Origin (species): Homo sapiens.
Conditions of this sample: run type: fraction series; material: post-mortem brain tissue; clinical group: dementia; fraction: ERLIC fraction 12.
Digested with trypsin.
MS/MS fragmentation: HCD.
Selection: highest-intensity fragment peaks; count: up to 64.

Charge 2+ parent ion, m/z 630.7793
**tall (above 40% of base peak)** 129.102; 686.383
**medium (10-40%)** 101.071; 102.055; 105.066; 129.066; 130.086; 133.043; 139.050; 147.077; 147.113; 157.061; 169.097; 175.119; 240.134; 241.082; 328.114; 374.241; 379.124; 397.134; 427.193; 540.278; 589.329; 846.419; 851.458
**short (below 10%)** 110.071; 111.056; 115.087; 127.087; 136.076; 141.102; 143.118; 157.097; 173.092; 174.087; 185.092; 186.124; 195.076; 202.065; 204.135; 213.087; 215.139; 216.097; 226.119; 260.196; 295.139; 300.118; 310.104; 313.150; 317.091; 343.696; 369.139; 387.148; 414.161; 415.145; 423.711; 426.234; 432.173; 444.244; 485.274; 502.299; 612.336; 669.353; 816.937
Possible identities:
  [Gln->pyro-Glu]-QESSC[Carbamidomethyl]PSQNLK | secure, 99%
Modifications: cyclisation to pyroglutamate on the N-terminus and carbamidomethylation on C5 | Monoisotopic mass: 1259.5452 Da | Error: -0.9 ppm | Matched intensity: 59% | Cleavages seen: 9 of 10 | Protein: DCC-interacting protein 13-beta (APPL2, Q8NEU8) | Position in protein: 408-418 | Species: Homo sapiens | Order not fixed by the main ion series: Q1-E2
Peak labels: immonium Q at 101.071, immonium E at 102.055, y1-H2O at 129.102, y1-NH3 at 130.086, immonium C(cam) at 133.043, y1 at 147.113, a2 at 213.087, b2 at 241.082, y2 at 260.196, internal-PSQ-H2O at 295.139, a3 at 300.118, b3-H2O at 310.104, internal-PSQ at 313.150, b3 at 328.114, y6++ at 343.696, y3 at 374.241, a4 at 387.148, b4-H2O at 397.134, b4 at 415.145, y7++ at 423.711, internal-PSQN at 427.193, y4-NH3 at 485.274, y4 at 502.299, internal-PSQNL at 540.278, y5 at 589.329, y6-NH3 at 669.353, y6 at 686.383, y7 at 846.419